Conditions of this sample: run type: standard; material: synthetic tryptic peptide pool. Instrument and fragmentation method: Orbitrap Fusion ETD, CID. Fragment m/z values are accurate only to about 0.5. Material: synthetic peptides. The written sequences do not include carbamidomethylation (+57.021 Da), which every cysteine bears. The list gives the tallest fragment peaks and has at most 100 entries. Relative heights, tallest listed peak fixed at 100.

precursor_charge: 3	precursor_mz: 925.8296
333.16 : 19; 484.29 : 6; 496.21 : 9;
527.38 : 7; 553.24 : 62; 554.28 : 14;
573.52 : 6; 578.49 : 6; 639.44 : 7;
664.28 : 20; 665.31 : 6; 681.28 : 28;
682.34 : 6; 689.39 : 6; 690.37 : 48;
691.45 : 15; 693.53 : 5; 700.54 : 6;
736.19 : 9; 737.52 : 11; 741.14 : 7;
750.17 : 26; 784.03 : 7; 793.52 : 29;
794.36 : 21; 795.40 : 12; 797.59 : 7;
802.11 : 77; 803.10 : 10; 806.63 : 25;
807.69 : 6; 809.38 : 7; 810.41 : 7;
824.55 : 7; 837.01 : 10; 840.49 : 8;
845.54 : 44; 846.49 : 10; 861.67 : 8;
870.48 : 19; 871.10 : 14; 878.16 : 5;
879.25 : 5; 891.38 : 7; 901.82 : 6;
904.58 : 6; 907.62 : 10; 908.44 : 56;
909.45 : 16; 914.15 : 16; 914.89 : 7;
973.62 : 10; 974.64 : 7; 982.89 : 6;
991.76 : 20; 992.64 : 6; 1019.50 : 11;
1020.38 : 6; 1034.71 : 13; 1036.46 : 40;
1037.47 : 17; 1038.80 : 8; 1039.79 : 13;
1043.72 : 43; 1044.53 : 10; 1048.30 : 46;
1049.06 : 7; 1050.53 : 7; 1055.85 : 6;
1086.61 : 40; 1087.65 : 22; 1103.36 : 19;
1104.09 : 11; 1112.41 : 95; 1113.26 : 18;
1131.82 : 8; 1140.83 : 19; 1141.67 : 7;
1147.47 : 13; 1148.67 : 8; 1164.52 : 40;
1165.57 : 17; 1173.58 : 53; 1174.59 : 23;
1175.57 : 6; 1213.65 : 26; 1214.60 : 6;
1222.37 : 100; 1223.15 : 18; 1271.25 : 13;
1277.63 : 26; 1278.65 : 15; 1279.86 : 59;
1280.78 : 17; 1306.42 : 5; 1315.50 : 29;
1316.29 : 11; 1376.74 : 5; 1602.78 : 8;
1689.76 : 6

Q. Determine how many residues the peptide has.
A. 24 residues in total.

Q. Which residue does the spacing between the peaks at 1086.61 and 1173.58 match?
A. A difference of 86.97 is observed; it matches serine (S), residue mass 87.03.

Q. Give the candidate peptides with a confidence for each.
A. YSVKVLPWLSPEVLQQNLQGYDAK [confident]

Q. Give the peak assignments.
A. 333.16 (y3), 496.21 (y4), 553.24 (y5), 554.28 (y5 M+1), 639.44 (y11^2), 664.28 (y6-NH3), 665.31 (y6-NH3 M+1), 681.28 (y6), 682.34 (y6 M+1), 690.37 (b6), 691.45 (b6 M+1), 700.54 (b12^2), 750.17 (b13^2), 794.36 (y7), 795.40 (y7 M+1), 797.59 (b14-H2O^2), 802.11 (y14^2), 806.63 (b14^2), 845.54 (y15^2), 861.67 (b15-H2O^2), 870.48 (b15^2), 891.38 (y8-NH3), 901.82 (y16^2), 908.44 (y8), 909.45 (y8 M+1), 973.62 (b8), 974.64 (b8 M+1), 991.76 (b17^2), 1019.50 (y9-NH3), 1020.38 (y9-NH3 M+1), 1034.71 (y18-H2O^2), 1036.46 (y9), 1037.47 (y9 M+1), 1043.72 (y18^2), 1048.30 (b18^2), 1086.61 (b9), 1087.65 (b9 M+1), 1112.41 (b19^2), 1140.83 (b20^2), 1147.47 (y10-NH3), 1164.52 (y10), 1165.57 (y10 M+1), 1173.58 (b10), 1174.59 (b10 M+1), 1222.37 (b21^2), 1277.63 (y11), 1278.65 (y11 M+1), 1279.86 (b22^2), 1315.50 (b23^2), 1376.74 (y12), 1602.78 (y14), 1689.76 (y15)